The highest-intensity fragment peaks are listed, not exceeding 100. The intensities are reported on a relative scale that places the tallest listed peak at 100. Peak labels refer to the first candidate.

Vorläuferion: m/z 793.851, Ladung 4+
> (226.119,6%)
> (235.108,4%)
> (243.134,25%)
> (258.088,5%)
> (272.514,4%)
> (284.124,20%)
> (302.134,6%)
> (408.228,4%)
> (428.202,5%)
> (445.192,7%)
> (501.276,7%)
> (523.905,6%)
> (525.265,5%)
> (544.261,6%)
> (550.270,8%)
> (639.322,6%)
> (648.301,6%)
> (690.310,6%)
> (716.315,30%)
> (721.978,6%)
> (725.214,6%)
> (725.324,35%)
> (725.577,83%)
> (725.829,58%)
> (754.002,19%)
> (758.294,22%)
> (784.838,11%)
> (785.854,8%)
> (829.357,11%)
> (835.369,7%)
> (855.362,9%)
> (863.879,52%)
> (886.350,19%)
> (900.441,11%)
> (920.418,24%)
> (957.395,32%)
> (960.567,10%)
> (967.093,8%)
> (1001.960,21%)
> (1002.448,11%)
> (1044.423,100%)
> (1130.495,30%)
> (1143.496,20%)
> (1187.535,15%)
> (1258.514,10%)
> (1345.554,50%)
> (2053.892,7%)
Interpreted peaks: 284.124 (internal PDA); 525.265 (internal PDALQ); 550.270 (y10 2+); 716.315 (y13 2+); 725.324 (y26 4+); 725.577 (y26 4+ isotope); 725.829 (y26 4+ 2nd isotope); 754.002 (y20 3+); 784.838 (y14 2+); 835.369 (y15 2+); 855.362 (y16-NH3 2+); 863.879 (y16 2+); 920.418 (y17 2+); 1001.960 (y18 2+); 1130.495 (y20 2+); 1187.535 (y21 2+)
Best candidate: EGSPDALQNPC[+57.0215]YIGTHGC[+57.0215]DTNAAC[+57.0215]RPGPR isolated at M+1
Estimated confidence: 90%
Modifications: carbamidomethylation on C11, carbamidomethylation on C18 and carbamidomethylation on C24 | Monoisotopic mass: 3170.3716 Da | Cleavages seen: 10 of 28 | Protein match: Nidogen-1 (NID1, P14543) | Position in protein: 662-690 | Organism: Homo sapiens | Residues the ladder does not order: E1-S3, P4-Q8, P10-C11, G17-D19, T20-R29

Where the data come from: The sample was taken from Homo sapiens. Sample details: material: omental adipose tissue; method: label-free, Q Exactive. Digestion of the proteins employed trypsin. Fragmentation = HCD.